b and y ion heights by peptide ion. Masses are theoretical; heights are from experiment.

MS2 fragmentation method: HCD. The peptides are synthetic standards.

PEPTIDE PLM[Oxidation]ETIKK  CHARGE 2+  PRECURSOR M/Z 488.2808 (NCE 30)
765.417 <100> <y(6)>
147.113 <88> <y(1)>
211.144 <57> <b(2)>
878.502 <57> <y(7)>
275.208 <42> <y(2)>
358.180 <31> <b(3)>
439.754 <27> <y(7) 2+>
588.270 <25> <b(5)>
487.222 <25> <b(4)>
618.382 <24> <y(5)>
489.340 <13> <y(4)>
388.292 <4> <y(3)>
829.449 <4> <b(7)>
383.212 <4> <y(6) 2+>

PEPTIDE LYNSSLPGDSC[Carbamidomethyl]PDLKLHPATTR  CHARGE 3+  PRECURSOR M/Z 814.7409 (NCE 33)
882.939 <100> <y(16) 2+>
545.304 <45> <y(5)>
1248.706 <29> <y(11)>
682.363 <22> <y(6)>
795.447 <18> <y(7)>
748.388 <17> <y(13) 2+>
1036.626 <17> <y(9)>
277.155 <12> <b(2)>
923.542 <9> <y(8)>
1083.534 <9> <y(20) 2+>
939.481 <8> <y(17) 2+>
834.412 <8> <y(15) 2+>
175.119 <8> <y(1)>
391.198 <7> <b(3)>
624.857 <7> <y(11) 2+>
1764.870 <6> <y(16)>
949.459 <5> <b(17) 2+>
805.901 <4> <y(14) 2+>

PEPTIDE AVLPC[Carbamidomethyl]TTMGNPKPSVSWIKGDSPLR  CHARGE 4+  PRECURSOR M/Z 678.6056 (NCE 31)
810.075 <100> <y(22) 3+>
171.113 <66> <b(2)>
721.394 <35> <y(13) 2+>
644.336 <30> <y(6)>
772.431 <22> <y(7)>
777.724 <17> <y(21) 3+>
284.197 <14> <b(3)>
724.381 <13> <y(20) 3+>
472.288 <13> <y(4)>
847.770 <11> <y(23) 3+>
175.119 <11> <y(1)>
386.719 <10> <y(7) 2+>
833.967 <9> <y(15) 2+>
541.280 <9> <b(5)>
919.500 <7> <y(17) 2+>
1086.068 <7> <y(20) 2+>
1441.780 <6> <y(13)>
970.492 <6> <b(18) 2+>
1035.544 <6> <y(19) 2+>
690.698 <5> <y(19) 3+>
613.336 <5> <y(17) 3+>
885.515 <4> <y(8)>
556.314 <4> <y(15) 3+>
579.817 <4> <y(10) 2+>
587.315 <4> <y(5)>
443.261 <3> <y(8) 2+>

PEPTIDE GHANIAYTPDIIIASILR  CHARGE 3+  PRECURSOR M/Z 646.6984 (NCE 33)
672.440 <100> <y(6)>
559.356 <86> <y(5)>
785.524 <53> <y(7)>
828.400 <32> <b(8)>
564.289 <30> <b(6)>
488.319 <29> <y(4)>
1110.688 <29> <y(10)>
1153.564 <23> <b(11)>
1040.480 <22> <b(10)>
493.252 <21> <b(5)>
175.119 <20> <y(1)>
727.352 <19> <b(7)>
1013.635 <9> <y(9)>
898.608 <8> <y(8)>
195.088 <6> <b(2)>

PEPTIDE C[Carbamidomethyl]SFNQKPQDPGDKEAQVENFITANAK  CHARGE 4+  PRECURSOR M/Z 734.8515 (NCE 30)
504.278 <100> <y(5)>
617.362 <81> <y(6)>
916.463 <78> <y(17) 2+>
878.473 <54> <y(8)>
248.070 <46> <b(2)>
764.430 <42> <y(7)>
1007.516 <40> <y(9)>
1086.532 <36> <y(20) 2+>
403.230 <22> <y(4)>
1105.473 <21> <b(9)>
147.113 <19> <y(1)>
395.138 <18> <b(3)>
553.240 <18> <b(9) 2+>
332.193 <17> <y(3)>
848.089 <16> <y(23) 3+>
637.240 <16> <b(5)>
973.976 <11> <y(18) 2+>
218.150 <11> <y(2)>
687.791 <10> <b(12) 2+>
965.442 <9> <b(17) 2+>
509.181 <8> <b(4)>
724.690 <8> <y(20) 3+>
767.389 <5> <y(21) 3+>
1305.680 <5> <y(12)>
1160.519 <5> <b(20) 2+>
686.978 <4> <b(18) 3+>
692.340 <4> <y(19) 3+>
610.941 <4> <b(16) 3+>
845.392 <4> <b(22) 3+>
643.964 <3> <b(17) 3+>
630.277 <3> <b(11) 2+>
568.255 <3> <b(15) 3+>

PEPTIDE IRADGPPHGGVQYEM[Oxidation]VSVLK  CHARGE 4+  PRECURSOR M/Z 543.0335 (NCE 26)
593.310 <100> <b(12) 2+>
529.281 <47> <b(11) 2+>
674.841 <39> <b(13) 2+>
692.401 <35> <y(6)>
545.366 <22> <y(5)>
446.297 <20> <y(4)>
739.363 <18> <b(14) 2+>
821.444 <13> <y(7)>
479.746 <11> <b(10) 2+>
812.880 <8> <b(15) 2+>
147.113 <8> <y(1)>
260.197 <7> <y(2)>
456.257 <7> <b(4)>
984.507 <7> <y(8)>
492.757 <5> <y(8) 2+>
346.704 <4> <y(6) 2+>
493.244 <4> <b(14) 3+>
542.256 <3> <b(15) 3+>
359.265 <3> <y(3)>
422.725 <3> <b(8) 2+>
395.876 <3> <b(12) 3+>
844.442 <2> <b(8)>
513.278 <2> <b(5)>
731.872 <2> <y(13) 2+>
451.236 <2> <b(9) 2+>
604.290 <2> <b(17) 3+>
411.225 <1> <y(7) 2+>
905.931 <1> <b(17) 2+>
450.230 <1> <b(13) 3+>
273.186 <1> <y(5) 2+>
1185.612 <1> <b(12)>

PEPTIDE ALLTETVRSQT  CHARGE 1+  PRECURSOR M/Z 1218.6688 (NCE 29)
691.373 <100> <y(6)>
884.520 <98> <b(8)>
1099.611 <95> <b(10)>
629.350 <35> <b(6)>
528.303 <19> <b(5)>
590.326 <17> <y(5)>